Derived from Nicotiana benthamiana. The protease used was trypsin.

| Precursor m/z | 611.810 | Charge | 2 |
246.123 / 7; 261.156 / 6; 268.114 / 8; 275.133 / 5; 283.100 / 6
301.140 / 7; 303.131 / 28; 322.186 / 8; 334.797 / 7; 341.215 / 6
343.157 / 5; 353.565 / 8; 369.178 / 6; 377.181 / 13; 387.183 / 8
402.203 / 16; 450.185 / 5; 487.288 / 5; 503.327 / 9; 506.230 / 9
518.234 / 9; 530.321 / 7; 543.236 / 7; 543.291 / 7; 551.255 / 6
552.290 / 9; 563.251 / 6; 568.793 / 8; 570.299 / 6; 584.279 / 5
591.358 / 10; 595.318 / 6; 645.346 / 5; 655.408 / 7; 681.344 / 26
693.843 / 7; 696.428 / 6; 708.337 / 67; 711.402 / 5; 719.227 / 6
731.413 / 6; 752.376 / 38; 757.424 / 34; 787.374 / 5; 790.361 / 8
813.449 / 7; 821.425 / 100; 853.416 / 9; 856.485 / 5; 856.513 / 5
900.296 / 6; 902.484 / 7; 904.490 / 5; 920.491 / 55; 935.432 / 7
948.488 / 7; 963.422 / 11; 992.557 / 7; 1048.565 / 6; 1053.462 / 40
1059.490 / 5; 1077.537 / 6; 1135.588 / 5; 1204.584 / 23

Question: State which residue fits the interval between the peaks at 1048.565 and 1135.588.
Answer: The match is serine (S): gap 87.023, residue mass 87.032.

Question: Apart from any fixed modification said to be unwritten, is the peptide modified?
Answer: Yes, namely oxidation on M8.

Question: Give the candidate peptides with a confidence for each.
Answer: SSGAVIDM[Oxidation]WIK (99%)

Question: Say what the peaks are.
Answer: {"b4": 303.131, "b5": 402.203, "y5": 708.337, "y6-CH4SO": 757.424, "y6": 821.425, "y7-H2O": 902.484, "y7": 920.491, "a9": 935.432, "b9": 963.422, "y9": 1048.565, "y10": 1135.588}

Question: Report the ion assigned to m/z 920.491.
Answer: The peak at m/z 920.491 is the ion y7, which here means the last 7 residues (VIDMWIK), charge 1+.

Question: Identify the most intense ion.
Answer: m/z 821.425, ion y6, the last 6 residues (IDMWIK), charge 1+.

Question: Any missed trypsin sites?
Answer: None.